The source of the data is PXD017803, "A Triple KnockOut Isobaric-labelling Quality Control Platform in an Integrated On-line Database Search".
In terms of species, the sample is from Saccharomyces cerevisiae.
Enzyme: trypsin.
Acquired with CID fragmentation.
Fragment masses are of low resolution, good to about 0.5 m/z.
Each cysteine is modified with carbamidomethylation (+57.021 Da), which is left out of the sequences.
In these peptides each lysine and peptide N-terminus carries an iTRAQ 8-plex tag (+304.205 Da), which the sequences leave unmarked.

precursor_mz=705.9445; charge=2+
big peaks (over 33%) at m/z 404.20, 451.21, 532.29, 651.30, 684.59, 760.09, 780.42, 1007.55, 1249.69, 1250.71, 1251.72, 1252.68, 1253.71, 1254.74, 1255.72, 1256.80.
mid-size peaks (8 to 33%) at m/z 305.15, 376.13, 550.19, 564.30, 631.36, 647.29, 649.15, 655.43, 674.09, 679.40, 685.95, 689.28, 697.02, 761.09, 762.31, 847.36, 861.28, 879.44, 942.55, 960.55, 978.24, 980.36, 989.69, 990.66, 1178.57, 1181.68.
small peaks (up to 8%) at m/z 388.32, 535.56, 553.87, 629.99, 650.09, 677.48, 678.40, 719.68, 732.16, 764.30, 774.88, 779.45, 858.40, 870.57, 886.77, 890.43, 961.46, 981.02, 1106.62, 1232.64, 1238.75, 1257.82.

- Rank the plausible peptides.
  VQVESLK (secure)

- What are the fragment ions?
    376.13 a(1)
  404.20 b(1)
  451.21 y(1)
  532.29 b(2)
  564.30 y(2)
  631.36 b(3)
  651.30 y(3)
  697.02 precursor-H2O^2
  762.31 y(4)-H2O
  780.42 y(4)
  847.36 b(5)
  879.44 y(5)
  942.55 b(6)-H2O
  960.55 b(6)
  961.46 b(6) isotope
  1007.55 y(6)

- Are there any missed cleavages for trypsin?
  None.

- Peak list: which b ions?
  b1, b2, b3, b5 and b6.

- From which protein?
  Eukaryotic translation initiation factor 3 subunit C (NIP1, P32497), residues 717 to 723.

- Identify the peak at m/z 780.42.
  Peak m/z 780.42 -> y(4): the last 4 residues (ESLK), charge 1+.